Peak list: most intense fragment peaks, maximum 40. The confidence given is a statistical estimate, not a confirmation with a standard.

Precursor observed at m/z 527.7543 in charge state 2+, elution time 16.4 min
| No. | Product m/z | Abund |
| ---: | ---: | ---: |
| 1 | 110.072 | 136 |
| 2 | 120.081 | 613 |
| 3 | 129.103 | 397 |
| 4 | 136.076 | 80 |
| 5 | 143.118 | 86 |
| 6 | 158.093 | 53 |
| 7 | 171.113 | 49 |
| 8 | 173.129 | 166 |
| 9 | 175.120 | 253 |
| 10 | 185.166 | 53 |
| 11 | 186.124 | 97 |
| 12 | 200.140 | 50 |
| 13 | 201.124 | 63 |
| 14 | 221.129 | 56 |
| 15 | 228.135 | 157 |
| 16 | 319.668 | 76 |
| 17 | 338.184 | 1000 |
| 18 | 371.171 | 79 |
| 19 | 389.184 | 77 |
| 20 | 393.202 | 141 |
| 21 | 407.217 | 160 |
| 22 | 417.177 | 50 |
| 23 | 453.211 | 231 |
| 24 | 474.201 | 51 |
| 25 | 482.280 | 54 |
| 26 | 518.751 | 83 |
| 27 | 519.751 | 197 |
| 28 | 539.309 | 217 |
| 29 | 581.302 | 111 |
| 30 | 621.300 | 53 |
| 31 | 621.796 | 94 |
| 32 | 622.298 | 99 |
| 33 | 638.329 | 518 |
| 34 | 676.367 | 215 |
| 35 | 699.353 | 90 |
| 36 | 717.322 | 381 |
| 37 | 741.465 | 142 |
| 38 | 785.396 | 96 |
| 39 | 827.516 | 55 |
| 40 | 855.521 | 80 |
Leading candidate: [-17.0265]-QGTFGKDYR (prob. 99%)
Mods: cyclisation to pyroglutamate on the N-terminus
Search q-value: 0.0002
Fragment annotation:
| m/z | ion |
|---|---|
| 175.120 | y1 |
| 338.184 | y2 |
| 453.211 | y3 |
| 581.302 | y4 |
| 638.329 | y5 |
| 319.668 | y5 2+ |
| 785.396 | y6 |
| 393.202 | y6 2+ |
| 417.177 | b4 |
| 474.201 | b5 |
| 717.322 | b7 |
| 158.093 | y1-NH3 |
| 621.300 | y5-NH3 |
| 389.184 | a4 |
| 518.751 | precursor-H2O 2+ |
| 186.124 | int. GK |
| 120.081 | immonium F |
| 136.076 | immonium Y |

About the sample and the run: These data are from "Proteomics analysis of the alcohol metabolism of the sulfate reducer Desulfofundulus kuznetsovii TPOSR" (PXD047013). Derived from Desulfofundulus sp. TPOSR. Sample details: strain: TPOSR (DSM 110707); genome: GCF_011393055.1; material: cells; treatment: lactate (20 mM) as electron donor; time: mid-exponential phase. Proteins were digested with trypsin. Spectra were recorded on Orbitrap Exploris 480 using HCD fragmentation.